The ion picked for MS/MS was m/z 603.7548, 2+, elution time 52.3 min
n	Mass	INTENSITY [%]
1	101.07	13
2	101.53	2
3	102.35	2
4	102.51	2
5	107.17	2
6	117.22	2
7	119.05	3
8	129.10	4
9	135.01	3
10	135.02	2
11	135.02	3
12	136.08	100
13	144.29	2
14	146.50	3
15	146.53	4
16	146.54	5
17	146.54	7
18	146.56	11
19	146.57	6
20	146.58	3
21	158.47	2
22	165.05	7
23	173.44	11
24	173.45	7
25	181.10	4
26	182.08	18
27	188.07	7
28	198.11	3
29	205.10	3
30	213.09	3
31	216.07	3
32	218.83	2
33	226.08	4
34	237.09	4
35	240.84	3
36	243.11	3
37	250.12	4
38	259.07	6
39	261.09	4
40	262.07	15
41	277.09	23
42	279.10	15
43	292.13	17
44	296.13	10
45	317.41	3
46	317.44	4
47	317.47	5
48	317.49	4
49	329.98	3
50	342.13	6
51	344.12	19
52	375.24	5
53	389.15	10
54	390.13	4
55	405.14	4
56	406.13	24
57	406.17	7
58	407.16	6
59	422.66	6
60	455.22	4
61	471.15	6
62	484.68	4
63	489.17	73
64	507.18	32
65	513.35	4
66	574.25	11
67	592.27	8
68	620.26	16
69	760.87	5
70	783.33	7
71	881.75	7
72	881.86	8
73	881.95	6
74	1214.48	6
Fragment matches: [(182.08, "y1 +Y"), (296.13, "y2 +N"), (277.09, "b2 +M[+15.9949]E"), (406.13, "b3 +E"), (507.18, "b4 +T"), (620.26, "b5 +I"), (783.33, "b6 +Y"), (279.10, "y2-NH3"), (406.17, "y3-H2O"), (407.16, "y3-NH3"), (213.09, "b2-CH4SO"), (259.07, "b2-H2O"), (342.13, "b3-CH4SO"), (489.17, "b4-H2O"), (592.27, "a5"), (243.11, "internal QN"), (292.13, "internal YQ"), (101.07, "imm Q"), (136.08, "imm Y")]
First choice: M[+15.9949]EETIYQNY
Assignment confidence: 99%
Lower-ranked matches: none close
Modifications: oxidation on M1
Elemental formula: C52H75N11O20S
From protein: DNA replication licensing factor MCM2 (MCM2, P49736)
Species: Homo sapiens
Measured neutral mass: 1205.495 Da

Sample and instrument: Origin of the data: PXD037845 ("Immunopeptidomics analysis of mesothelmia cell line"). Sample from Homo sapiens. Prep note: protease digestion skipped. The instrument used was Orbitrap Fusion.